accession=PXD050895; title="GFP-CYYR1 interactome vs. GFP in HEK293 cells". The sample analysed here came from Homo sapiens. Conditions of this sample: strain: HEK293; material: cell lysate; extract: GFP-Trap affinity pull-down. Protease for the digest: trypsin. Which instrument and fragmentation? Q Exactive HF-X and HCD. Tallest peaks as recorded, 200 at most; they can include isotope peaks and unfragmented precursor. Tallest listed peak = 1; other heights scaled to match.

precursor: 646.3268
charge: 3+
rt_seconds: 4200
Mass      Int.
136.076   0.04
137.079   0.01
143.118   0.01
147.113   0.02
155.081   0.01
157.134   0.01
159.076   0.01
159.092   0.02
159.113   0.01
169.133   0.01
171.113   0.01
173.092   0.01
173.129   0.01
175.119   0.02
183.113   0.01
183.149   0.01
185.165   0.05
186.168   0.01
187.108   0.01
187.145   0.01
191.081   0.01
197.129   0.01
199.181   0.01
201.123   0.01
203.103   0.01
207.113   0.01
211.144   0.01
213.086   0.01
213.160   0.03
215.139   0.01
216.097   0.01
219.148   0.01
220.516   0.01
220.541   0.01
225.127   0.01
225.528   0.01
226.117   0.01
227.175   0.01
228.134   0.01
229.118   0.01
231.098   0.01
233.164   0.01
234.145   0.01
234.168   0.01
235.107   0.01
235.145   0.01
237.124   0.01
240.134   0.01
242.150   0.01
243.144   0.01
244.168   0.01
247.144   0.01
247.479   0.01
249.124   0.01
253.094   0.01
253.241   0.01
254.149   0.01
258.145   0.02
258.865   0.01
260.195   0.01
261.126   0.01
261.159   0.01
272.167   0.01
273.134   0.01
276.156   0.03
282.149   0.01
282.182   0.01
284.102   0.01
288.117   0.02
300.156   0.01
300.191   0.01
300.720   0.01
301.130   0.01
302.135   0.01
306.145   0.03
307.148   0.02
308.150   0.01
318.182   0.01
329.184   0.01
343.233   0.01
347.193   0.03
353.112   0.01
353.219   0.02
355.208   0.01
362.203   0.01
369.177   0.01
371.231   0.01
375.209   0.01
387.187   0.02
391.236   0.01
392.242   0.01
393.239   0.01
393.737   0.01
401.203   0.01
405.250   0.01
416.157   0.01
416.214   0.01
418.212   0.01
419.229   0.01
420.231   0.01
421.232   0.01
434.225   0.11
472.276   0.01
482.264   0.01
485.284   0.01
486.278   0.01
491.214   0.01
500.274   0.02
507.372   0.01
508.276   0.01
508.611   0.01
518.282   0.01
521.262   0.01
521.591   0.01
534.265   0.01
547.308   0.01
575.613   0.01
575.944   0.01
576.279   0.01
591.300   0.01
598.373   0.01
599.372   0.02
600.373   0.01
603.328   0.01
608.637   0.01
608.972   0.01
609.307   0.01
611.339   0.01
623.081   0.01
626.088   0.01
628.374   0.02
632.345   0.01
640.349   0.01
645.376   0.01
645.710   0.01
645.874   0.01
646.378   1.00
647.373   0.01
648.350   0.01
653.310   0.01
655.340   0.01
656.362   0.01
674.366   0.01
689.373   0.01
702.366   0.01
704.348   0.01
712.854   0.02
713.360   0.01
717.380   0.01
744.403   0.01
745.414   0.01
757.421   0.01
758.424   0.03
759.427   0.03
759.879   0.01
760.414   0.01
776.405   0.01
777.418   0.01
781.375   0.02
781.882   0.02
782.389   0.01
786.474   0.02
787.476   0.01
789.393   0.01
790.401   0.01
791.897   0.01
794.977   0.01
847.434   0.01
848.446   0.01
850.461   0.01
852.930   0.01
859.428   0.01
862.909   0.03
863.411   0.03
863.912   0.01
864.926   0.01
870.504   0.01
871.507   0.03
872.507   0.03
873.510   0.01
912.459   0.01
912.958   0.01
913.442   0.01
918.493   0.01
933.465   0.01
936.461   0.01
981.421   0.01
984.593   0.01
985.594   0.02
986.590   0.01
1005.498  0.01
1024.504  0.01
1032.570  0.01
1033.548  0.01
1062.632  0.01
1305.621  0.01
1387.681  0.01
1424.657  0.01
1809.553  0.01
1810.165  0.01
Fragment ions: 147.11 y1 +K; 234.15 y2 +S; 420.23 y3 +W; 534.27 y4 +N; 744.40 y6 +PL; 859.43 y7 +D; 508.28 y8++ +R; 655.34 y10++ +FF; 712.85 y11++ +D; 781.38 y12++ +H; 862.91 y13++ +Y; 575.61 y13+++; 912.46 y14++ +V; 608.64 y14+++; 213.16 b2 +LV; 702.37 b11++; 704.35 y11-NH3++; 185.17 a2; 416.16 int YHD; 136.08 immonium Y; 159.09 immonium W; 137.08 immonium Y 13C; 186.17 a2 13C; 421.23 y3 13C; 575.94 y13+++ 13C; 576.28 y13+++ 13C2; 608.97 y14+++ 13C; 609.31 y14+++ 13C2; 713.36 y11++ 13C; 781.88 y12++ 13C; 782.39 y12++ 13C2; 863.41 y13++ 13C; 863.91 y13++ 13C2; 912.96 y14++ 13C
Possible identities: {"LVYHDFFRDPLNWSK": 0.99}
Mods: none
Molecular formula: C93H129N23O23
Precursor error: -2.4 ppm
Explained intensity: 15%
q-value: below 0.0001
Organism: Homo sapiens